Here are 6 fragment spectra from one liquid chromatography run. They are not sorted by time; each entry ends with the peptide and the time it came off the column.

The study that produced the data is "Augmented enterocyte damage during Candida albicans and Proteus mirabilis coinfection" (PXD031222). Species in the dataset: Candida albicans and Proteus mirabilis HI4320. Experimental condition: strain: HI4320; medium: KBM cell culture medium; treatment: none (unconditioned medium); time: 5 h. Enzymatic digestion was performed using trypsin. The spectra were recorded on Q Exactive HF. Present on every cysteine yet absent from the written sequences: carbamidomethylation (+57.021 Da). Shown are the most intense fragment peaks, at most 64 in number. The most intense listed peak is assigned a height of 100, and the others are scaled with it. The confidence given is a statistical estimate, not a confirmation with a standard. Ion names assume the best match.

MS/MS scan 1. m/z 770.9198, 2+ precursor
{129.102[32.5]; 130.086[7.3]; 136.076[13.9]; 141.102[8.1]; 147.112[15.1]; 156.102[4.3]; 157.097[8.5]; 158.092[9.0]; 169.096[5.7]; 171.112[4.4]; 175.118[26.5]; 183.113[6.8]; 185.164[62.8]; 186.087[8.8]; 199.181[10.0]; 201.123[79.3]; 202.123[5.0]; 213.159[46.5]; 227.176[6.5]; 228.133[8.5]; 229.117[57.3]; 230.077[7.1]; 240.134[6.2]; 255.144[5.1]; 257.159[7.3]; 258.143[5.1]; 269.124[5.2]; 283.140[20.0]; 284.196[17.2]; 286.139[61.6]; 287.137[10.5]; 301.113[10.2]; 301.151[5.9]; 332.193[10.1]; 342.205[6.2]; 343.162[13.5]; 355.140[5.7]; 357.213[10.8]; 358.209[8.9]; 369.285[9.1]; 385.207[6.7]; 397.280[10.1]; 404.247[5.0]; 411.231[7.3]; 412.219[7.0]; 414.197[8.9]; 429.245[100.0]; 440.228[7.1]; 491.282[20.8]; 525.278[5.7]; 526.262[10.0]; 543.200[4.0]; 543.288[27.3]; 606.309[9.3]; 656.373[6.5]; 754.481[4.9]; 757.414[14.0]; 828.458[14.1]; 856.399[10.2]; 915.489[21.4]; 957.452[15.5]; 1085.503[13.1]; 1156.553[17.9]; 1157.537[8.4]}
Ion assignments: 147.112 is y1, 332.193 is y3, 429.245 is y4, 543.288 is y5, 656.373 is y6, 757.414 is y7, 828.458 is y8, 915.489 is y9, 213.159 is b2, 129.102 is y1-H2O, 130.086 is y1-NH3, 257.159 is y2-H2O, 258.143 is y2-NH3, 411.231 is y4-H2O, 412.219 is y4-NH3, 526.262 is y5-NH3, 185.164 is a2, 269.124 is internal NPG, 283.140 is internal PGQ, 301.113 is internal DNA, 342.205 is internal LLD, 343.162 is internal LDN, 414.197 is internal LDNA
Call: VLLDNASATINPGQK
Confidence: 0.99
Likely co-fragmented peptide: DIGVAGATSYDSGTVK/2 at m/z 770.88, with 229.117 is b2, 286.139 is b3, 385.207 is b4, 404.247 is y4, 491.282 is y5, 606.309 is y6, 856.399 is y8, 957.452 is y9, 1085.503 is y11, 1156.553 is y12
Recorded at 59.0 min

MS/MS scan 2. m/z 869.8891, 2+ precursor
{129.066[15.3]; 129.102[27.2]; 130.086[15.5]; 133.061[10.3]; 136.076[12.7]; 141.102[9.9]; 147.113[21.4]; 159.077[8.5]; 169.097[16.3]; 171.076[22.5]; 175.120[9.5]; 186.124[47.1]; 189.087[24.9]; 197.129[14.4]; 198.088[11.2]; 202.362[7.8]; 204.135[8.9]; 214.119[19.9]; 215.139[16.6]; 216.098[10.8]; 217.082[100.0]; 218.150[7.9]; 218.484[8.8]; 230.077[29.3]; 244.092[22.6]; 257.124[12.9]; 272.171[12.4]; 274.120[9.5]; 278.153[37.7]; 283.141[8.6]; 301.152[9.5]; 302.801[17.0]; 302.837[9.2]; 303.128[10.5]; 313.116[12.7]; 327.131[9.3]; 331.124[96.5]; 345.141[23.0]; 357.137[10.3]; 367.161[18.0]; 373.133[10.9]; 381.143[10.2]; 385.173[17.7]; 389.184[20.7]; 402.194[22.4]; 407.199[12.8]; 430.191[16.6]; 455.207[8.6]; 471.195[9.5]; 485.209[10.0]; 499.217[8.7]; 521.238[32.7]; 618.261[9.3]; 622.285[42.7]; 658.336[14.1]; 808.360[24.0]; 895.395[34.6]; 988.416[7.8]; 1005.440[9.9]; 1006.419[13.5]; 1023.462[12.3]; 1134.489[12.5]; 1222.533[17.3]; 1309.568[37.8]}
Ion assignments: 147.113 is y1, 278.153 is y2, 407.199 is y3, 521.238 is y4, 622.285 is y5, 808.360 is y6, 895.395 is y7, 1023.462 is y8, 1222.533 is y10, 1309.568 is y11, 217.082 is b2, 331.124 is b3, 430.191 is b4, 129.102 is y1-H2O, 130.086 is y1-NH3, 389.184 is y3-H2O, 1005.440 is y8-H2O, 1006.419 is y8-NH3, 1134.489 is y9-NH3, 313.116 is b3-H2O, 499.217 is b5-H2O, 189.087 is a2, 303.128 is a3, 402.194 is a4, 159.077 is internal SA, 186.124 is internal NV-CO, 198.088 is internal QS-H2O, 214.119 is internal NV, 216.098 is internal QS, 230.077 is internal DN, 244.092 is internal NE, 257.124 is internal QQ, 274.120 is internal SW, 283.141 is internal NVS-H2O, 301.152 is internal NVS, 327.131 is internal TNE-H2O, 345.141 is internal TNE
Call: TDNVSAQQSWTNEMK
Confidence: 0.99
Recorded at 49.2 min

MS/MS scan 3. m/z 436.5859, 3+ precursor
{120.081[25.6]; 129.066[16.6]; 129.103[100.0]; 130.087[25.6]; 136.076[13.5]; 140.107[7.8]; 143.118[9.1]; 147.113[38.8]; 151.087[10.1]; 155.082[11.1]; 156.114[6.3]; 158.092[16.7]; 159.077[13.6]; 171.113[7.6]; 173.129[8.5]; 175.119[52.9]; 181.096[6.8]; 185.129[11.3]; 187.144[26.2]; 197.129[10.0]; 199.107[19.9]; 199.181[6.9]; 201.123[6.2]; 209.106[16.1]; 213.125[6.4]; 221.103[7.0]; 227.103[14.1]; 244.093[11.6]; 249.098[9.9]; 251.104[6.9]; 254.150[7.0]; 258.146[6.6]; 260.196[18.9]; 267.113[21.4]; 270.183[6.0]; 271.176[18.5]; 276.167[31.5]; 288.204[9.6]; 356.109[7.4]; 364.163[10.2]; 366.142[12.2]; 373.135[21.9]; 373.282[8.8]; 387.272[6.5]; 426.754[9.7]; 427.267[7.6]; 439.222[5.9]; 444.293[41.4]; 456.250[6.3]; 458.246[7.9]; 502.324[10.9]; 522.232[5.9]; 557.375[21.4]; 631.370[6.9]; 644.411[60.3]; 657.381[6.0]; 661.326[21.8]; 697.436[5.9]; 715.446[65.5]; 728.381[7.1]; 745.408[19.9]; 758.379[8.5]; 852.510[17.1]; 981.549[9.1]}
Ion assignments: 175.119 is y1, 288.204 is y2, 387.272 is y3, 444.293 is y4, 557.375 is y5, 644.411 is y6, 715.446 is y7, 852.510 is y8, 426.754 is y8++, 981.549 is y9, 456.250 is b4, 158.092 is y1-NH3, 271.176 is y2-NH3, 427.267 is y4-NH3, 697.436 is y7-H2O, 213.125 is b2-NH3, 439.222 is b4-NH3, 258.146 is internal SLG, 270.183 is internal LGV, 364.163 is internal PEH, 522.232 is internal PEHAS
Call: KTPEHASLGVLR
Confidence: 0.99
Likely co-fragmented peptide: GANEELIK/2 at m/z 437.24, with 129.066 is b2, 147.113 is y1, 260.196 is y2, 373.282 is y3, 502.324 is y4, 631.370 is y5, 745.408 is y6
Recorded at 23.6 min

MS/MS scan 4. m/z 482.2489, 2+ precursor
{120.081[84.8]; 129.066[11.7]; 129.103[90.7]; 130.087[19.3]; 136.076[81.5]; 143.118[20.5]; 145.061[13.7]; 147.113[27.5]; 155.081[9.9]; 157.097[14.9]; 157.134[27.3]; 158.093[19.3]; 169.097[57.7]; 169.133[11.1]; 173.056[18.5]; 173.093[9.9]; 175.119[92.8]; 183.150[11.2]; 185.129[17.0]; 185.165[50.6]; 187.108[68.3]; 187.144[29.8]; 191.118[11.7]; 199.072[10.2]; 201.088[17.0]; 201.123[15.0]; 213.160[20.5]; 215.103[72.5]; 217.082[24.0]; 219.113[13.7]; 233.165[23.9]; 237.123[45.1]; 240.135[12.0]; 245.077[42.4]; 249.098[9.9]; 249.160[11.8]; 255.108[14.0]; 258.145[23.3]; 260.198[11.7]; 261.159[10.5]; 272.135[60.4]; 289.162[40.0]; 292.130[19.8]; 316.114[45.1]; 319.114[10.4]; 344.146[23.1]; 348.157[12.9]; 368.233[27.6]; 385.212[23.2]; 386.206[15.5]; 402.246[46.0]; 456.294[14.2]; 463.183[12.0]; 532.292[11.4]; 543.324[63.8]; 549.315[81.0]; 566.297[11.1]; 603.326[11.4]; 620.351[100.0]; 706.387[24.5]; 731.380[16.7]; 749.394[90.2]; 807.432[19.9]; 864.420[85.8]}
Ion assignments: 175.119 is y1, 289.162 is y2, 402.246 is y3, 549.315 is y4, 620.351 is y5, 749.394 is y6, 864.420 is y7, 215.103 is b2, 344.146 is b3, 158.093 is y1-NH3, 272.135 is y2-NH3, 532.292 is y4-NH3, 603.326 is y5-NH3, 731.380 is y6-H2O, 187.108 is a2, 173.093 is internal EA-CO, 191.118 is internal AF-CO, 201.088 is internal EA, 217.082 is internal DE-CO, 219.113 is internal AF, 233.165 is internal FI-CO, 245.077 is internal DE, 261.159 is internal FI, 316.114 is internal DEA, 348.157 is internal EAF, 463.183 is internal DEAF, 120.081 is imm. F
Call: VDEAFINR
Confidence: 0.99
Likely co-fragmented peptide: GVTYSAPLR/2 at m/z 482.27, with 157.097 is b2, 258.145 is b3, 456.294 is y4, 543.324 is y5, 706.387 is y6, 807.432 is y7
Recorded at 34.3 min

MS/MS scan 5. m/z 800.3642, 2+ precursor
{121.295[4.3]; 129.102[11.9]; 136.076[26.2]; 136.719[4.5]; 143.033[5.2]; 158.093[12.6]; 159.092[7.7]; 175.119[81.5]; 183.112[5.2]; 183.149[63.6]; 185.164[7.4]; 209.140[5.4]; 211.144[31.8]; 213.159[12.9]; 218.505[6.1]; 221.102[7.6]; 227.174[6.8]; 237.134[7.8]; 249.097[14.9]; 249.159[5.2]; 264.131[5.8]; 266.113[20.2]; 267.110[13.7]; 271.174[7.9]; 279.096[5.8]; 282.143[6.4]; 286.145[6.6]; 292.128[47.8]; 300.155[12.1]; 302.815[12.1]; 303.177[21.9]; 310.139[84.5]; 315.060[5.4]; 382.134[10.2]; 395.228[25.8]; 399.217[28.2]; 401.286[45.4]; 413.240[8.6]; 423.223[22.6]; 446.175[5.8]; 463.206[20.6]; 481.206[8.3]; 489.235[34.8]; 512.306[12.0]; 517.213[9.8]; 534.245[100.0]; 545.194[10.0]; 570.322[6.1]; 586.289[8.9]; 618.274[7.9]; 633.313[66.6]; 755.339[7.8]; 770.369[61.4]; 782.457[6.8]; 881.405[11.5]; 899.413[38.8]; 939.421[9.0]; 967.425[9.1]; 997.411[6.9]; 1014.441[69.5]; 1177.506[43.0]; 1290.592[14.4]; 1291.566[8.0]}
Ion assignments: 175.119 is y1, 303.177 is y3, 463.206 is y4, 534.245 is y5, 633.313 is y6, 770.369 is y7, 899.413 is y8, 1014.441 is y9, 1177.506 is y10, 1290.592 is y11, 310.139 is b3, 423.223 is b4, 586.289 is b5, 158.093 is y1-NH3, 517.213 is y5-NH3, 881.405 is y8-H2O, 997.411 is y9-NH3, 292.128 is b3-H2O, 282.143 is a3, 395.228 is a4, 183.149 is internal PL-CO, 209.140 is internal HV-CO, 211.144 is internal PL, 237.134 is internal HV, 249.097 is internal EH-H2O, 267.110 is internal EH, 279.096 is internal YD, 382.134 is internal DEH, 481.206 is internal DEHV, 489.235 is internal PLYD, 618.274 is internal PLYDE, 755.339 is internal PLYDEH, 136.076 is imm. Y
Call: (pyro)-QTPLYDEHVACGAR
Confidence: 0.99
Recorded at 53.7 min

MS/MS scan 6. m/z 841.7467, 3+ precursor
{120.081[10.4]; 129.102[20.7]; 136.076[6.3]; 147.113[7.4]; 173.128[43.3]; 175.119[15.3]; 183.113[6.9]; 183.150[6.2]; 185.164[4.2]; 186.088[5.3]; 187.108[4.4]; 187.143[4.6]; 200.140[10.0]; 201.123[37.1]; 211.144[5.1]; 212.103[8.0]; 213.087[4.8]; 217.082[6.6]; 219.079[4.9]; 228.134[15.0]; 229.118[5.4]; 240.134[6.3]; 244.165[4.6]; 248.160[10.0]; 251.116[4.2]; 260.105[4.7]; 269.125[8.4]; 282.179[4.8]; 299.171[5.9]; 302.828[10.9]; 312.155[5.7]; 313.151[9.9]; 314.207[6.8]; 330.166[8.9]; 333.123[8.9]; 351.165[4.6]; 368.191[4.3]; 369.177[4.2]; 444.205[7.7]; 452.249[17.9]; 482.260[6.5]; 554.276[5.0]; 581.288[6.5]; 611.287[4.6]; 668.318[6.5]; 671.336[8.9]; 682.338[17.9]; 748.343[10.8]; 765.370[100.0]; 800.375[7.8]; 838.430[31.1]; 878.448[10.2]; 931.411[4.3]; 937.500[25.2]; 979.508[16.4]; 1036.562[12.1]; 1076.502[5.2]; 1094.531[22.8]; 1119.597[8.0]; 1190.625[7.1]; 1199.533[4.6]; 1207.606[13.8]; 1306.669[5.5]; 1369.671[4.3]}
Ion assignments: 175.119 is y1, 554.276 is y4, 668.318 is y5, 765.370 is y6, 878.448 is y7, 979.508 is y8, 1094.531 is y9, 1207.606 is y10, 1306.669 is y11, 200.140 is b2, 444.205 is b4, 671.336 is b6, 800.375 is b7, 931.411 is b8, 269.125 is y4-NH3++, 748.343 is y6-NH3, 1076.502 is y9-H2O, 183.113 is b2-NH3, 312.155 is b3-NH3, 1199.533 is b11-H2O, 313.151 is internal PNT, 330.166 is internal LDT, 120.081 is imm. F
Call: AKEDNIEMQGTVLDTLPNTMFR
Confidence: 0.99
Likely co-fragmented peptide: SLLNAM(ox)VVGVTEGFTK/2 at m/z 841.45, with 147.113 is y1, 201.123 is b2, 248.160 is y2, 314.207 is b3, 452.249 is y4, 581.288 is y5, 682.338 is y6, 838.430 is y8, 937.500 is y9, 1036.562 is y10
Recorded at 144.1 min